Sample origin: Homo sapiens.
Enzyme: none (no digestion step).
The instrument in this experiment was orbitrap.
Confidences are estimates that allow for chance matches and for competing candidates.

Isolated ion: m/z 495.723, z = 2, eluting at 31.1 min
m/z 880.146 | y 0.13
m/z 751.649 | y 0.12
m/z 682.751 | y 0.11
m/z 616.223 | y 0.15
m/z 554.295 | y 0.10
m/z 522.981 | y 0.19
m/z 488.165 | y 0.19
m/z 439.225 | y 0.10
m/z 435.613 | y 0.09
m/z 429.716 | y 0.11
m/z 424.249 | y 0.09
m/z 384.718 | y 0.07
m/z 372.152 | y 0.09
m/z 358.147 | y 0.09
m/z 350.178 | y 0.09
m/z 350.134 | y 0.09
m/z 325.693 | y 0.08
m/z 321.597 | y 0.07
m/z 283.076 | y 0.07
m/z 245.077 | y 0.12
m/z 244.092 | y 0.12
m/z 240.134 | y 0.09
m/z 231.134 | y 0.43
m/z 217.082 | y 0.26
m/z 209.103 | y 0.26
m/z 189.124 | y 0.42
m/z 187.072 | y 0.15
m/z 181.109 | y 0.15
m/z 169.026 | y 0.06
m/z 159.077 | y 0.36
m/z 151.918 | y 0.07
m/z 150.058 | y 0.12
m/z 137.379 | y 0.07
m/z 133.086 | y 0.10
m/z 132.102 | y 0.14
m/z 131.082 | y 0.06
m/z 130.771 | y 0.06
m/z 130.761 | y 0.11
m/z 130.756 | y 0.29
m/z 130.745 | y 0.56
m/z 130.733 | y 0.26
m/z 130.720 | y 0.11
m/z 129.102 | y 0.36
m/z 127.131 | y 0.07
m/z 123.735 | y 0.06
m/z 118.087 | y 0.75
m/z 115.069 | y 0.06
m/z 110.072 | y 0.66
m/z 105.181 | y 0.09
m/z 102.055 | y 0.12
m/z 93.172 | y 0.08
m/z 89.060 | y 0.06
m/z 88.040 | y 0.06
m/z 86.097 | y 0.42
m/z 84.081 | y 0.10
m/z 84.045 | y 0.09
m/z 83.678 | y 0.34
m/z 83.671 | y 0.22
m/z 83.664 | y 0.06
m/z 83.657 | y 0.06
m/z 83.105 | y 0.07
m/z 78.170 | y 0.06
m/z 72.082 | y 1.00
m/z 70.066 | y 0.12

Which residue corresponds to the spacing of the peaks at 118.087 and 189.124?
Gap 71.037: alanine (A), residue mass 71.037.

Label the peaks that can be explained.
72.082 → V immonium
84.045 → E-H2O immonium
88.040 → a1
102.055 → E immonium
118.087 → y1
189.124 → y2
217.082 → a2
245.077 → b2
372.152 → int(NEQ)
488.165 → b4
616.223 → b5

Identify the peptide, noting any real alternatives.
1. DENEQVSAV, very strong, 98%

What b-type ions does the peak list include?
b2, b4 and b5.

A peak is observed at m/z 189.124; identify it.
The peak at m/z 189.124 comes from y2, that is, the last 2 residues (AV), charge 1+.

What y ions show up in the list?
y1 and y2.

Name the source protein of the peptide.
Rap guanine nucleotide exchange factor 6 (RAPGEF6, Q8TEU7), residues 1593 to 1601.